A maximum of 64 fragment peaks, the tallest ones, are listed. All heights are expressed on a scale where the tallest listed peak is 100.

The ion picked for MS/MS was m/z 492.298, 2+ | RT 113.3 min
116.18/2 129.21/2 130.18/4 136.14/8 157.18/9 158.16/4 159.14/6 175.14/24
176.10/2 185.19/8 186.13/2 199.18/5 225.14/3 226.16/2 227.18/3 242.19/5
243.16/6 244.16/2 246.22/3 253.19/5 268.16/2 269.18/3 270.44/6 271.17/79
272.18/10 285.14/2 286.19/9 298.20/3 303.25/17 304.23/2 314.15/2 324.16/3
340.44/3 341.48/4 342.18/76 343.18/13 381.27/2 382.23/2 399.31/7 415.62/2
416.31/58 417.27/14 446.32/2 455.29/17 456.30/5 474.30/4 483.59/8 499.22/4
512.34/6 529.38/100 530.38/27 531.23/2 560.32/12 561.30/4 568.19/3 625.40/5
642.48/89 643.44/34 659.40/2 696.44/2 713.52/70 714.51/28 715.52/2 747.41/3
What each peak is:
175.14 y1+ +R
303.25 y2+ +Q
416.31 y3+ +L
529.38 y4+ +I
642.48 y5+ +L
713.52 y6+ +A
271.17 b2+ +(+27.99)-EI
342.18 b3+ +A
455.29 b4+ +L
157.18 y1-H2O+
286.19 y2-NH3+
399.31 y3-NH3+
512.34 y4-NH3+
625.40 y5-NH3+
696.44 y6-NH3+
253.19 b2-H2O+
324.16 b3-H2O+
130.18 a1+
243.16 a2+
314.15 a3+
483.59 p-H2O++
417.27 y3+ isotope
456.30 b4+ isotope
530.38 y4+ isotope
643.44 y5+ isotope
714.51 y6+ isotope
Candidate: (+27.99)-EIALILQR 45% / (+27.99)-EIAIILQR 45% / none of these 10%
Mass alone cannot separate the I and L versions.
Measured neutral mass: 982.581 Da

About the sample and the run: Digest: trypsin. The mass spectrometer used was Orbitrap Fusion, with HCD as the fragmentation method. The fragment scans are low resolution (about ±0.5 m/z).